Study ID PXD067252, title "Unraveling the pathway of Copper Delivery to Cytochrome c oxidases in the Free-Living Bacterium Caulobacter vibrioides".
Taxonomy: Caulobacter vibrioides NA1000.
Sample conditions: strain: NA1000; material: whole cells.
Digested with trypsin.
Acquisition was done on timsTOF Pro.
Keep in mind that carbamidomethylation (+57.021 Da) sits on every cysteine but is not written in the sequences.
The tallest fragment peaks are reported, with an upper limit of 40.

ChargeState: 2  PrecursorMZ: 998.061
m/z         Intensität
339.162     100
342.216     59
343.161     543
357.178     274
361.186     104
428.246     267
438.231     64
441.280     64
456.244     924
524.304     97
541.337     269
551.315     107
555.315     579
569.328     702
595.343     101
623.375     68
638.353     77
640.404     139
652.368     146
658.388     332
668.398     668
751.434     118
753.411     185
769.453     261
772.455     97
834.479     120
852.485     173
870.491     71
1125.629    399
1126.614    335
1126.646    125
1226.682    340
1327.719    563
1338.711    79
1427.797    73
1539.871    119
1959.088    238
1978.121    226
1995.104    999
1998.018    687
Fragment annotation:
y3 +DAR	361.186
y6 +ALI	658.388
y10	1125.629
y11 +T	1226.682
y12 +T	1327.719
y14 +LV	1539.871
b4	357.178
b5 +V	456.244
b6 +L	569.328
b7 +V	668.398
b8 +T	769.453
b9 +T	870.491
b4-H2O	339.162
b5-H2O	438.231
b6-H2O	551.315
b8-H2O	751.434
b9-H2O	852.485
a6	541.337
a7	640.404
prec	1995.104
internal DGAV	343.161
internal PQEIAL	652.368
Call: IDGAVLVTTPQEIALIDAR
Conf.: 90%
Modifications: none; Formula: C88H151N23O29; Cleavages seen: 8 of 18; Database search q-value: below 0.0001; Observed mass: 1994.107 Da